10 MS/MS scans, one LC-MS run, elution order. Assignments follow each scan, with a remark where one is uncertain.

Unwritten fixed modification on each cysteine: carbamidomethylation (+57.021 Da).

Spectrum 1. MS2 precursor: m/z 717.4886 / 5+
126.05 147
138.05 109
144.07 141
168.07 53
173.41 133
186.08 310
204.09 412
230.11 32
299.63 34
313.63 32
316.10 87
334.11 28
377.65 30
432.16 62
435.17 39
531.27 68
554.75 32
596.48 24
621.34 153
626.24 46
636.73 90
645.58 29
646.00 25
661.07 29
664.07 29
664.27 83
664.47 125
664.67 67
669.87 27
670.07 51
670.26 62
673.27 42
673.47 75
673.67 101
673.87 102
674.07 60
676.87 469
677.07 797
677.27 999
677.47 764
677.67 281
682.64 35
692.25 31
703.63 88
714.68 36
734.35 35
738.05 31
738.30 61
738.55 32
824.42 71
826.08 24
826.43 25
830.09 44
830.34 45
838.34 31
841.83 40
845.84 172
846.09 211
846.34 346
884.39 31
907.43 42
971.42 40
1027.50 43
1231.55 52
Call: unassigned

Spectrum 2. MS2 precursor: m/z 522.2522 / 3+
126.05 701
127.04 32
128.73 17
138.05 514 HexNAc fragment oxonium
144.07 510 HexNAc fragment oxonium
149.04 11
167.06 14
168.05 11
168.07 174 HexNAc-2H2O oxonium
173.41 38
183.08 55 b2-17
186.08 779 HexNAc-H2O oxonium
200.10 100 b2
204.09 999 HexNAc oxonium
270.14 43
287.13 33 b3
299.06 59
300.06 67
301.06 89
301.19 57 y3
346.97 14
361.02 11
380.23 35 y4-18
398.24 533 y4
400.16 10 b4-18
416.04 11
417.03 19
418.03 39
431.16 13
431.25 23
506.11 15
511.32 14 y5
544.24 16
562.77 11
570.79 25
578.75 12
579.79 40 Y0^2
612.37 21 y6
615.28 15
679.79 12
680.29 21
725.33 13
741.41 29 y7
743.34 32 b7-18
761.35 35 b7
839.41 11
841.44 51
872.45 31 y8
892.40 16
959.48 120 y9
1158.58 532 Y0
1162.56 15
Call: AQSMETLPPGK plus O-linked sugar of composition HexNAc2 (+406.159 Da), site not determined (prob. 0.90)

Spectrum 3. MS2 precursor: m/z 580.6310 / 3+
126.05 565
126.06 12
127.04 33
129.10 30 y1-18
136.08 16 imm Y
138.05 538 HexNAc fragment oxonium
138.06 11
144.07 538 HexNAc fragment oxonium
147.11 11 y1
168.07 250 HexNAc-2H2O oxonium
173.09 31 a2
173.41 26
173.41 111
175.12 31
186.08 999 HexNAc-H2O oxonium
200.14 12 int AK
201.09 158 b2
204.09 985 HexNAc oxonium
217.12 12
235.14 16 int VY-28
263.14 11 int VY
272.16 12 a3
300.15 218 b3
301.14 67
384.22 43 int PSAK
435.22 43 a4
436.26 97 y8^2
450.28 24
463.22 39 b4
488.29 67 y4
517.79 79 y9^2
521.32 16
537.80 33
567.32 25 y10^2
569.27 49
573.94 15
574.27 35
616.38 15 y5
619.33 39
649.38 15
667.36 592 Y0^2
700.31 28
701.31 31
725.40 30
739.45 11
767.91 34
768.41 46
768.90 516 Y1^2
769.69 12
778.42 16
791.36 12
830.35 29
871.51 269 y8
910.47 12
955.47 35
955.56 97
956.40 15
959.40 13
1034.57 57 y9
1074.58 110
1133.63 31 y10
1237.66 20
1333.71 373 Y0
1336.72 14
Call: AEVYPS(O-HexNAc2)AKPMIK (prob. 0.90)

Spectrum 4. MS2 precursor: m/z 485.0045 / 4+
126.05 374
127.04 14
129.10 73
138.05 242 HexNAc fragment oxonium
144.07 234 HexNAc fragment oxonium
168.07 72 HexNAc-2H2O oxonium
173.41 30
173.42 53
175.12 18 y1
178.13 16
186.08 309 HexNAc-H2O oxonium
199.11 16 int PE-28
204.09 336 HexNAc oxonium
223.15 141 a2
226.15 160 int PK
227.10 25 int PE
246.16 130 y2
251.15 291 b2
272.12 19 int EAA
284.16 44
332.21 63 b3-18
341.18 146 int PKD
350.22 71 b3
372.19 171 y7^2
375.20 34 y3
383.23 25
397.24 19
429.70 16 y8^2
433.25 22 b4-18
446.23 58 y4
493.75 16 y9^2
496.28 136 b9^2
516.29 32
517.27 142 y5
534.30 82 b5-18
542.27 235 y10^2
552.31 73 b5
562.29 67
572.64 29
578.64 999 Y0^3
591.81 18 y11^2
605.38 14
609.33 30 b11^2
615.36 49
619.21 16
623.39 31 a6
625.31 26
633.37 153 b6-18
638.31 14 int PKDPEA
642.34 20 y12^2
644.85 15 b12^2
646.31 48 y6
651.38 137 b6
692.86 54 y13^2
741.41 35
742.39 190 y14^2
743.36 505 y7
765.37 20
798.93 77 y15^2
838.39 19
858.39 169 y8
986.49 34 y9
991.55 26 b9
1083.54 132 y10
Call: HLVTTVPKDPEAAEAR, carrying O-linked sugar of composition HexNAc1 (+203.079 Da) at an undetermined site (prob. 0.90)

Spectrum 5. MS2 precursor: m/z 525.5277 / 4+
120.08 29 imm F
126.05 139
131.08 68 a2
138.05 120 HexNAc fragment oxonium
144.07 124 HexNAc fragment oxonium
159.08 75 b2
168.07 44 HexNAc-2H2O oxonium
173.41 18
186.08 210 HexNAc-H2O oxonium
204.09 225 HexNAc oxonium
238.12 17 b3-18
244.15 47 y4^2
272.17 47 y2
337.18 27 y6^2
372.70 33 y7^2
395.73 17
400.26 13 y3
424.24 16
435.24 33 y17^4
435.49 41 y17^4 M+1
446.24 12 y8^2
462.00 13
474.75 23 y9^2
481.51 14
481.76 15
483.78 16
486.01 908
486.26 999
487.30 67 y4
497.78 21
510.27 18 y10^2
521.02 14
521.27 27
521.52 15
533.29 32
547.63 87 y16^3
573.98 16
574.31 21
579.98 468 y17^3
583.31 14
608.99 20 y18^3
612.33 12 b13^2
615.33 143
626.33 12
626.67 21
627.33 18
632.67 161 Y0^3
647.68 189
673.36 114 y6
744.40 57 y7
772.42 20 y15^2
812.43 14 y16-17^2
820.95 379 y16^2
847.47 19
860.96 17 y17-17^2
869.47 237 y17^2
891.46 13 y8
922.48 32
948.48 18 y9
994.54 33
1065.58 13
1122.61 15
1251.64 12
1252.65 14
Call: ASPPARPTVAGFAGESKPR, carrying O-linked sugar of composition HexNAc1 (+203.079 Da) at an undetermined site (prob. 0.90)

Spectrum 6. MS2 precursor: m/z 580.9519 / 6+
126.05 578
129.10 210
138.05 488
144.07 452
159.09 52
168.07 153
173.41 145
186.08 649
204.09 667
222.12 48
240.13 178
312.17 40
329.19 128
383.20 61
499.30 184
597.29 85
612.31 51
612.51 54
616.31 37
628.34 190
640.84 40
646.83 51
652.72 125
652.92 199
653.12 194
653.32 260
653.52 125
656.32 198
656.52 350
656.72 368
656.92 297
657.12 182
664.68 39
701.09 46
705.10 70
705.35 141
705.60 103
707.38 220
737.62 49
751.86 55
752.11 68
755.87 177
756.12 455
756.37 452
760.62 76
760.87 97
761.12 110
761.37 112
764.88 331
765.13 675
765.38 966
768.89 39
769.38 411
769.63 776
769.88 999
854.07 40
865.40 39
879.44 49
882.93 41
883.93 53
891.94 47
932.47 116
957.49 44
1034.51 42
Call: no confident match

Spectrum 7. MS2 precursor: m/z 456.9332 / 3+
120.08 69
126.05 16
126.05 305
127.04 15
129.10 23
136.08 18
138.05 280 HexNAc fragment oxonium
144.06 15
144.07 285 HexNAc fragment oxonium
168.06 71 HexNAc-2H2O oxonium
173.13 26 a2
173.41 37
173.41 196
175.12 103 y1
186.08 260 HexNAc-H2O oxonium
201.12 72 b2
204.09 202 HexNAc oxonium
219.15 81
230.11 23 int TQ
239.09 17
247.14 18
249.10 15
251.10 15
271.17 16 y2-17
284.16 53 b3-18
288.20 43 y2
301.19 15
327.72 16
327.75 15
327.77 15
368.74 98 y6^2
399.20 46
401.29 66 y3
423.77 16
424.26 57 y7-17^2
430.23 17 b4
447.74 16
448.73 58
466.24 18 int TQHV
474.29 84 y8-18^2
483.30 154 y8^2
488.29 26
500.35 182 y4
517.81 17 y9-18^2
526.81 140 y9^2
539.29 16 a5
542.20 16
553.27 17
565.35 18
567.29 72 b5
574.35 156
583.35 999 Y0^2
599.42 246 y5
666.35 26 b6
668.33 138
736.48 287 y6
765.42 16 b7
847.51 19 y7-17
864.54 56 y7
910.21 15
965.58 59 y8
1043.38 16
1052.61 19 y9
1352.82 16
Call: LSTQHVVLLR and O-linked sugar of composition HexNAc1 (+203.079 Da), position not fixed by the fragments (prob. 0.90)

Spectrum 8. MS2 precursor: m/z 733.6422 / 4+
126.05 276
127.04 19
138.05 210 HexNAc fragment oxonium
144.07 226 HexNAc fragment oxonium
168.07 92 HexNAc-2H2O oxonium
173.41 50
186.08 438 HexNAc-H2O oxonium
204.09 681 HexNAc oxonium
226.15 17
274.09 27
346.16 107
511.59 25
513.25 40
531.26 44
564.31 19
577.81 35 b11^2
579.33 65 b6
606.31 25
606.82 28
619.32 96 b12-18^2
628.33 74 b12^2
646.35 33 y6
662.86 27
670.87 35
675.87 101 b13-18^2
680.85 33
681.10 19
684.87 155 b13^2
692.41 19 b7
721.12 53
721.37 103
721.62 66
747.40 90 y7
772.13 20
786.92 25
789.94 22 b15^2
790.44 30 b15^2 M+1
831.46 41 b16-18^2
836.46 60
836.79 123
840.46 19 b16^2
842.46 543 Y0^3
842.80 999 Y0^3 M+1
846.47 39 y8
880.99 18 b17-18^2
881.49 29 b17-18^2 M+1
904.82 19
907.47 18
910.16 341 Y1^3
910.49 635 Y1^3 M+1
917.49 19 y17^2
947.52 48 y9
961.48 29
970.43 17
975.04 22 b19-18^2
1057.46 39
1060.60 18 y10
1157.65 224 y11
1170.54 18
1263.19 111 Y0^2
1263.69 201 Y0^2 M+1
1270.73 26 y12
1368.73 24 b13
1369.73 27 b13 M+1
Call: ALGTHVIHSTHTLPLTVTSQQGVK with O-linked sugar of composition HexNAc2 (+406.159 Da); the site is not settled (prob. 0.90)

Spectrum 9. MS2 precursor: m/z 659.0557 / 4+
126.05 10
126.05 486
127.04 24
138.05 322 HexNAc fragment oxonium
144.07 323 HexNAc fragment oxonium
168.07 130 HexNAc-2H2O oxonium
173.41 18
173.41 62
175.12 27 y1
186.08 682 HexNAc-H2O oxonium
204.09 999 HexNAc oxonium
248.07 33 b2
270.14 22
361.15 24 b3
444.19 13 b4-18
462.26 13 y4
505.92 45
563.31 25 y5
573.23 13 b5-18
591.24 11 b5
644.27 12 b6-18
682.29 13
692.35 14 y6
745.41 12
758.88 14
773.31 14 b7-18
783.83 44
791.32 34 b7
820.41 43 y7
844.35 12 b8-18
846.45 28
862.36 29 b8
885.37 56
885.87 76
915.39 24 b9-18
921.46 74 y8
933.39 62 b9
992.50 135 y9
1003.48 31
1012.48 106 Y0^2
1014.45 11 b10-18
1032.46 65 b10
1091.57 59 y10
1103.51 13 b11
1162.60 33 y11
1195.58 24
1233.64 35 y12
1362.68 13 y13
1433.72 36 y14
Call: SCLTEAEAAVATQETSTVR plus O-linked sugar of composition HexNAc3 (+609.238 Da), site not determined (prob. 0.90)

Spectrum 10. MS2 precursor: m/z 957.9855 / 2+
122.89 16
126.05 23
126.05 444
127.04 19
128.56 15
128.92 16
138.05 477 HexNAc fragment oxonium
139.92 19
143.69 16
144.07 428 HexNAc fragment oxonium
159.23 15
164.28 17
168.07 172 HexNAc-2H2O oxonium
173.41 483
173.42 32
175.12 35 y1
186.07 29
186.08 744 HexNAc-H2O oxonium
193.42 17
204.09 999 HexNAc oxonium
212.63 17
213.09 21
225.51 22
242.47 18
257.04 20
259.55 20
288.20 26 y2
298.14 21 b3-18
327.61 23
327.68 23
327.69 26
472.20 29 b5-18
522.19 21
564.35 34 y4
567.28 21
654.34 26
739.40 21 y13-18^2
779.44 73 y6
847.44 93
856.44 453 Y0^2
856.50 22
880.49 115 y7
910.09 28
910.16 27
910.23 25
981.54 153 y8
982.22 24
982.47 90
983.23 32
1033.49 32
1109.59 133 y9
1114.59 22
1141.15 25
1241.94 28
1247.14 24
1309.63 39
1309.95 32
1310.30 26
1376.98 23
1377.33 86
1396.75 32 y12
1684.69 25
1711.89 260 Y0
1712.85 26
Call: ESVSSLQTTSQYLIR + O-linked sugar of composition HexNAc1 (+203.079 Da) (site open) (prob. 0.90)

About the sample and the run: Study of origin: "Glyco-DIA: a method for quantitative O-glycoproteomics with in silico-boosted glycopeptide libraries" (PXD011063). Taxon: Homo sapiens. Sample conditions: material: cells; extract: tryptic digest, VVA lectin enrichment (Tn glycopeptides). Protein cleavage by trypsin. Instrument used: Orbitrap Fusion. Fragmentation used: HCD.